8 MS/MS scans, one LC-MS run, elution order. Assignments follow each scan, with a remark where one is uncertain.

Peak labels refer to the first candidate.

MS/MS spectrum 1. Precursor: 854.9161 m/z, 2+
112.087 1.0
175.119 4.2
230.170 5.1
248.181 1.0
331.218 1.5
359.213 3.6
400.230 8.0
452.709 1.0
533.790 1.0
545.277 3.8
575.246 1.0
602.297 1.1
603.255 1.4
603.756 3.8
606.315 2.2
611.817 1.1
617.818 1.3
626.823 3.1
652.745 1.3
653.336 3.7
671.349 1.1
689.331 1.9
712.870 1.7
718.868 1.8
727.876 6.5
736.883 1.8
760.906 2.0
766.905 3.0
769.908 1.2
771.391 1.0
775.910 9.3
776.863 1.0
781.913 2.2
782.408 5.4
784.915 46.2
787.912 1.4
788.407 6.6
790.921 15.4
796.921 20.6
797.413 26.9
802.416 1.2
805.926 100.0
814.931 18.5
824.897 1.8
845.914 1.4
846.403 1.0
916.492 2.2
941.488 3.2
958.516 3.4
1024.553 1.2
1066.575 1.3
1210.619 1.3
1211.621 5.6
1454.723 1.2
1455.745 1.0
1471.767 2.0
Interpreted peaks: [(175.12, "y1 +R"), (400.23, "y3 +PQ"), (359.21, "b1 +[TMT6plex]-E"), (545.28, "b3 +GE"), (602.30, "b4 +G"), (689.33, "b5 +S"), (802.42, "b6 +L"), (958.52, "b7 +R"), (653.34, "y6-H3PO4"), (1066.58, "y10-H3PO4"), (533.79, "y10-H3PO4 2+"), (626.82, "y12-H3PO4 2+"), (941.49, "b7-NH3"), (1211.62, "b10-H3PO4"), (606.32, "b10-H3PO4 2+"), (718.87, "b12-H3PO4 2+"), (331.22, "a1"), (805.93, "prec-H3PO4 2+"), (845.91, "prec-H2O 2+"), (846.40, "prec-NH3 2+"), (112.09, "imm R-NH3"), (230.17, "cleaved tag")]
Best hit: [TMT6plex]-EGEGSLRPSS[Phospho]PQR (fairly confident); [TMT6plex]-EGEGSLRPS[Phospho]SPQR (doubtful)
Positional isomers that this scan does not fully resolve.
Calculated mass: 1707.8144 Da; Taxon: Mus musculus

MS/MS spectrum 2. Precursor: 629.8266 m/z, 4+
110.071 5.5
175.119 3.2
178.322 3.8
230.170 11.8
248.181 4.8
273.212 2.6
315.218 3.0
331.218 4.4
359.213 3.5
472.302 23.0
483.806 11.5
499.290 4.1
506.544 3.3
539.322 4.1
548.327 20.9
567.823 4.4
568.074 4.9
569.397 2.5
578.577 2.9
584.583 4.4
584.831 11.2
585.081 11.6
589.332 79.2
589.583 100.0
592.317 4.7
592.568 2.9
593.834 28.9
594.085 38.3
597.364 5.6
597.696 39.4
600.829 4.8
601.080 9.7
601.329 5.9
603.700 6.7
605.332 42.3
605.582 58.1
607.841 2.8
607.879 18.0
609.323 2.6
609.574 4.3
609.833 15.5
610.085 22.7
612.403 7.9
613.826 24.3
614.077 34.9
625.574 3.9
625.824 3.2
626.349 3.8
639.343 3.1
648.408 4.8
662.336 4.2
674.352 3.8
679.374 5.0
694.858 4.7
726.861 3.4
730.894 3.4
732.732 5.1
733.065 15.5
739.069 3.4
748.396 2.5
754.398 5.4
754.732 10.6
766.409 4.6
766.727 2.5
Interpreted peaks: [(175.12, "y1 +R"), (315.22, "y3 2+ +PK[TMT6plex]"), (483.81, "y6 2+ +HTV"), (548.33, "y7 2+ +E"), (679.37, "y9 2+ +FD"), (359.21, "b1 +[TMT6plex]-E"), (612.40, "y3-NH3"), (539.32, "y7-H2O 2+"), (662.34, "b7-H3PO4 2+"), (726.86, "b8-H3PO4 2+"), (331.22, "a1"), (605.33, "prec-H3PO4 4+"), (613.83, "prec-CH4SO 4+"), (625.57, "prec-NH3 4+"), (110.07, "imm H"), (230.17, "cleaved tag"), (605.58, "prec-H3PO4 4+ M+1"), (614.08, "prec-CH4SO 4+ M+1"), (625.82, "prec-NH3 4+ M+1")]
Best hit: [TMT6plex]-EM[Oxidation]EK[TMT6plex]S[Phospho]FDEHTVPK[TMT6plex]R (fairly confident)
Calculated mass: 2515.2751 Da; Taxon: Mus musculus

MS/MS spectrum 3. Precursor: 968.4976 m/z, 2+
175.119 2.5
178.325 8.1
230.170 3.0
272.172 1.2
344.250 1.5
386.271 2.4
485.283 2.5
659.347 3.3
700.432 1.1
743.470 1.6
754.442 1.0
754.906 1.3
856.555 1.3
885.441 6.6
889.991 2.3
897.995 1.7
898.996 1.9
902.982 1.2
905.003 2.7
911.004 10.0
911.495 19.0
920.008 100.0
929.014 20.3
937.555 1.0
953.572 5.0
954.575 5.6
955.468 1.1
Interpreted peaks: [(175.12, "y1 +R"), (485.28, "y5"), (659.35, "y7 +SS"), (885.44, "y9 +PE"), (386.27, "b1 +[TMT6plex]-R"), (700.43, "b4 +VTN"), (754.44, "b5-NH3"), (953.57, "b7-H3PO4"), (230.17, "cleaved tag"), (954.58, "b7-H3PO4 M+1")]
Best hit: [TMT6plex]-RVTNAIS[Phospho]PESSPGVGR (fairly confident)
Calculated mass: 1934.9778 Da; Taxon: Mus musculus

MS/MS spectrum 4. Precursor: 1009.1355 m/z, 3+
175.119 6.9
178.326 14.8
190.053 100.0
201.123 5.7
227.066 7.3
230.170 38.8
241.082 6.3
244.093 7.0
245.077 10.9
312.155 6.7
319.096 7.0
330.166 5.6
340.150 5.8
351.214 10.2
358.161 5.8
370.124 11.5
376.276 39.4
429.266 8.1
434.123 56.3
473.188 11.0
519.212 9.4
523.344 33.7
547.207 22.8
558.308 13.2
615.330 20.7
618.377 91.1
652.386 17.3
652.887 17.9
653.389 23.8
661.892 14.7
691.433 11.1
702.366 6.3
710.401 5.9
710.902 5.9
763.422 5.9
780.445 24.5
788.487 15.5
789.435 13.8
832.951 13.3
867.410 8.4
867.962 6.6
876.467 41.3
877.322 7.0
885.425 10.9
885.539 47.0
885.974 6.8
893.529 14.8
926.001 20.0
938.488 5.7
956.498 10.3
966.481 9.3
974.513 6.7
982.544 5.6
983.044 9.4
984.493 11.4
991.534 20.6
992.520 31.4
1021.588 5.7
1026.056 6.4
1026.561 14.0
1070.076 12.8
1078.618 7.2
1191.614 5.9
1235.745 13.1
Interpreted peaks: [(376.28, "y1 +K[TMT6plex]"), (523.34, "y2 +F"), (691.43, "y4 +PA"), (788.49, "y5 +P"), (885.54, "y6 +P"), (1235.75, "y9 +PPR"), (618.38, "y9 2+"), (190.05, "b1 +[Acetyl]-M[Oxidation]"), (319.10, "b2 +E"), (434.12, "b3 +D"), (547.21, "b4 +I"), (877.32, "b7 +DQS"), (652.89, "y10-H3PO4 2+"), (710.40, "y11-H3PO4 2+"), (789.44, "y13-H3PO4 2+"), (832.95, "y14-H3PO4 2+"), (876.47, "y15-H3PO4 2+"), (926.00, "y16-H3PO4 2+"), (966.48, "y16-NH3 2+"), (982.54, "y17-H3PO4 2+"), (1026.06, "y18-H3PO4 2+"), (370.12, "b3-CH4SO"), (519.21, "a4"), (201.12, "internal SL"), (227.07, "internal ED-H2O"), (244.09, "internal DQ"), (245.08, "internal ED"), (340.15, "internal EDI-H2O"), (351.21, "internal PPR"), (358.16, "internal EDI"), (473.19, "internal EDID"), (230.17, "cleaved tag"), (653.39, "y10-H3PO4 2+ M+1"), (710.90, "y11-H3PO4 2+ M+1"), (983.04, "y17-H3PO4 2+ M+1"), (1026.56, "y18-H3PO4 2+ M+1")]
Best hit: [Acetyl]-M[Oxidation]EDIDQSSLVSSSADS[Phospho]PPRPPPAFK[TMT6plex] (fairly confident)
Calculated mass: 3024.3990 Da; Taxon: Mus musculus

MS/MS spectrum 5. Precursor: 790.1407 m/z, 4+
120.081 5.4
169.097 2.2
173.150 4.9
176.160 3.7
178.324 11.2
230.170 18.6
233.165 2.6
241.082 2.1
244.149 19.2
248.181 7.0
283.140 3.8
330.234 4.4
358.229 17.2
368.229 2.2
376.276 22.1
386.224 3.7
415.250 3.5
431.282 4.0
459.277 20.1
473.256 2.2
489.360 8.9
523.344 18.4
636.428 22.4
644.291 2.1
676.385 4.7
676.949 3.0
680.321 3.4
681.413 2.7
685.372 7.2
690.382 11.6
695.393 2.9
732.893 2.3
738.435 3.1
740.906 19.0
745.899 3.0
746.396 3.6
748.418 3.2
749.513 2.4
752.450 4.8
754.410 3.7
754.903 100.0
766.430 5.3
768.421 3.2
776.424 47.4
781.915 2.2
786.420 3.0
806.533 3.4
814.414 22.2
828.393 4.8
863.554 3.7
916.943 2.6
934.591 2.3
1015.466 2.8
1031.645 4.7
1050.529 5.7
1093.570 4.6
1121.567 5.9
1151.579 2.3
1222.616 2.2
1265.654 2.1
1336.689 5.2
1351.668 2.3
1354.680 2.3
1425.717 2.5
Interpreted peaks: [(376.28, "y1 +K[TMT6plex]"), (523.34, "y2 +F"), (636.43, "y3 +L"), (749.51, "y4 +I"), (806.53, "y5 +G"), (863.55, "y6 +G"), (934.59, "y7 +A"), (1031.65, "y8 +P"), (680.32, "b4"), (386.22, "b2-H3PO4"), (120.08, "imm F"), (230.17, "cleaved tag")]
Best hit: [TMT6plex]-SS[Phospho]PVPRS[Phospho]PDREDGEEVPAGGILFK[TMT6plex] (leaning); [TMT6plex]-S[Phospho]SPVPRS[Phospho]PDREDGEEVPAGGILFK[TMT6plex] (doubtful)
Positional isomers that this scan does not fully resolve.
Taxon: Mus musculus

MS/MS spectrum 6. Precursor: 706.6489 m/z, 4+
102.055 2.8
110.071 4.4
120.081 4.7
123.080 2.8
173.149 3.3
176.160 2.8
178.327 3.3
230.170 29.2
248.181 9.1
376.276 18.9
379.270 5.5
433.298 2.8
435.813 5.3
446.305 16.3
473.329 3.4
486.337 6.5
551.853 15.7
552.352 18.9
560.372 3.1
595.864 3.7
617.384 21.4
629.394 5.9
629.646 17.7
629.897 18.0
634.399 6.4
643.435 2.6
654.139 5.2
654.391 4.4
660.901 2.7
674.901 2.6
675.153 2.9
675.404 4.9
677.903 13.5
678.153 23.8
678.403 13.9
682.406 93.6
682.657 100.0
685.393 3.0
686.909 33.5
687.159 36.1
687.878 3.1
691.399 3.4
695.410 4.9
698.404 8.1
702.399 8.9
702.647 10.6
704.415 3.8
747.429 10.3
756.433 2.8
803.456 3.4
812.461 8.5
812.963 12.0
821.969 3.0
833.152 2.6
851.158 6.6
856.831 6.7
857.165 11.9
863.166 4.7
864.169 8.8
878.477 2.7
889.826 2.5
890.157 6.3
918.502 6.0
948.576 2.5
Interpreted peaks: [(376.28, "y1 +K[TMT6plex]"), (446.31, "y4 2+ +TGK[TMT6plex]"), (551.85, "y6 2+ +PN"), (379.27, "b3 2+ +[TMT6plex]-GLK[TMT6plex]"), (435.81, "b4 2+ +L"), (486.34, "b5 2+ +T"), (617.38, "b7 2+ +FD"), (660.90, "b8 2+ +S"), (704.42, "b9 2+ +S"), (695.41, "b9-H2O 2+"), (812.46, "b11-H3PO4 2+"), (702.40, "prec-NH3 4+"), (120.08, "imm F"), (230.17, "cleaved tag"), (552.35, "y6 2+ M+1"), (702.65, "prec-NH3 4+ M+1"), (812.96, "b11-H3PO4 2+ M+1")]
Best hit: [TMT6plex]-GLK[TMT6plex]LTFDSSFS[Phospho]PNTGK[TMT6plex]K[TMT6plex] (leaning); [TMT6plex]-GLK[TMT6plex]LTFDSS[Phospho]FSPNTGK[TMT6plex]K[TMT6plex] (doubtful); [TMT6plex]-GLK[TMT6plex]LTFDS[Phospho]SFSPNTGK[TMT6plex]K[TMT6plex] (doubtful)
Positional isomers that this scan does not fully resolve.
Taxon: Mus musculus

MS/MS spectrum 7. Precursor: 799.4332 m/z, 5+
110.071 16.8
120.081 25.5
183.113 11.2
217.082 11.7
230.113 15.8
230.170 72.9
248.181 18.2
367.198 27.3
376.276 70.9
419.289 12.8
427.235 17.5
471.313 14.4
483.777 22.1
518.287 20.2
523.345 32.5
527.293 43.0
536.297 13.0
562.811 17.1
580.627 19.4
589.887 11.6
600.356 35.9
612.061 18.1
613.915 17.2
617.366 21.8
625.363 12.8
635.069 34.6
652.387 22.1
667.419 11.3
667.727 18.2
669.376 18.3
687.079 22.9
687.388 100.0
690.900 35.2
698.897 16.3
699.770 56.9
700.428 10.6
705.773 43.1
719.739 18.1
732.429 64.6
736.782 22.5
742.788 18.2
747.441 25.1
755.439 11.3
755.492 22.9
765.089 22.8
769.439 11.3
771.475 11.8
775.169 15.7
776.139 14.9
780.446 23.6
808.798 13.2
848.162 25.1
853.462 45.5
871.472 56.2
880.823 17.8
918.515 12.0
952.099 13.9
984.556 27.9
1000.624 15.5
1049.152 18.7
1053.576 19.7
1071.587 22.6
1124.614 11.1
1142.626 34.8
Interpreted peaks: [(376.28, "y1 +K[TMT6plex]"), (765.09, "y16 3+"), (471.31, "b2 +[TMT6plex]-LQ"), (600.36, "b3 +E"), (687.39, "b4 +S"), (871.47, "b6 +PS"), (984.56, "b7 +L"), (1071.59, "b8 +S"), (1142.63, "b9 +A"), (427.24, "y5-NH3 2+"), (613.92, "y7-H3PO4 2+"), (747.44, "y9-NH3 2+"), (755.49, "y10-H3PO4 2+"), (669.38, "b4-H2O"), (853.46, "b6-H2O"), (1053.58, "b8-H2O"), (1124.61, "b9-H2O"), (230.17, "cleaved tag")]
Best hit: [TMT6plex]-LQESPSLSALSETQPPS[Phospho]PARPSVPK[TMT6plex]LSIT[Phospho]K[TMT6plex] (doubtful); [TMT6plex]-LQESPSLSALSETQPPS[Phospho]PARPSVPK[TMT6plex]LS[Phospho]ITK[TMT6plex] (doubtful); [TMT6plex]-LQESPSLSALS[Phospho]ETQPPSPARPSVPK[TMT6plex]LSIT[Phospho]K[TMT6plex] (doubtful); [TMT6plex]-LQESPSLSALS[Phospho]ETQPPSPARPSVPK[TMT6plex]LS[Phospho]ITK[TMT6plex] (doubtful)
Positional isomers that this scan does not fully resolve.

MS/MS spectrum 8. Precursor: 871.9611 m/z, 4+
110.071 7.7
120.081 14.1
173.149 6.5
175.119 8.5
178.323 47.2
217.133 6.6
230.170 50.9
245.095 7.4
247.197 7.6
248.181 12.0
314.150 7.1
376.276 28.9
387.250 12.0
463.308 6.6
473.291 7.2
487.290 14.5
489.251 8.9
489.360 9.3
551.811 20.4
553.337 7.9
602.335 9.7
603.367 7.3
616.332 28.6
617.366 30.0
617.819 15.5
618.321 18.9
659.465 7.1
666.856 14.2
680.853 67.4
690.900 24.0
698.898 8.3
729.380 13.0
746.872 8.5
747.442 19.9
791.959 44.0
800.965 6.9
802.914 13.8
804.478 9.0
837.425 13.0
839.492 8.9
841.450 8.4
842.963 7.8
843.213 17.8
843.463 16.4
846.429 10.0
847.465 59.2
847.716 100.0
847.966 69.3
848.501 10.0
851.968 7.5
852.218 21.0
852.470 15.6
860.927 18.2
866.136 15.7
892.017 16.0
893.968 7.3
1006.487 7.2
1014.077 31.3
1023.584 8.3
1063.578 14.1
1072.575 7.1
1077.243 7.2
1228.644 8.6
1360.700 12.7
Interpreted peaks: [(376.28, "y1 +K[TMT6plex]"), (463.31, "y2 +S"), (804.48, "y5 +INN"), (387.25, "b3 2+ +[TMT6plex]-K[TMT6plex]GE"), (487.29, "b5 2+ +AE"), (551.81, "b6 2+ +E"), (616.33, "b7 2+ +E"), (1360.70, "b8 +E"), (680.85, "b8 2+"), (729.38, "b9 2+ +P"), (802.91, "b10 2+ +F"), (846.43, "b11 2+ +S"), (791.96, "y12-H3PO4 2+"), (848.50, "y13-H3PO4 2+"), (892.02, "y14-H3PO4 2+"), (1014.08, "y16-H3PO4 2+"), (837.43, "b11-H2O 2+"), (893.97, "b12-H2O 2+"), (847.47, "prec-H3PO4 4+"), (120.08, "imm F"), (230.17, "cleaved tag"), (847.72, "prec-H3PO4 4+ M+1"), (847.97, "prec-H3PO4 4+ M+2")]
Best hit: [TMT6plex]-K[TMT6plex]GEAEEEEPFSLPLTERLS[Phospho]INNSK[TMT6plex] (tentative); [TMT6plex]-K[TMT6plex]GEAEEEEPFSLPLT[Phospho]ERLSINNSK[TMT6plex] (doubtful); [TMT6plex]-K[TMT6plex]GEAEEEEPFS[Phospho]LPLTERLSINNSK[TMT6plex] (doubtful)
Positional isomers that this scan does not fully resolve.
Taxon: Mus musculus

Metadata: Species of origin: Mus musculus. Tissue proteins extracted, trypsin digested, TMT 10-plex labeled and pooled; acetyl-lysine immunoaffinity enrichment, then TiO2 phosphopeptide enrichment of flow-through; 2D nanoLC-MS/MS on Dionex UltiMate 3000 with Orbitrap Fusion Lumos, MS2 quantification. Experimental condition: strain: C57BL/6J; material: quadriceps muscle; extract: TiO2 phosphopeptide enrichment (acetyl-lysine flow-through); sex: male; mixed groups: young, aged, aged + Corylin, pooled reference. Proteins were proteolysed with trypsin. Run on Orbitrap Fusion Lumos.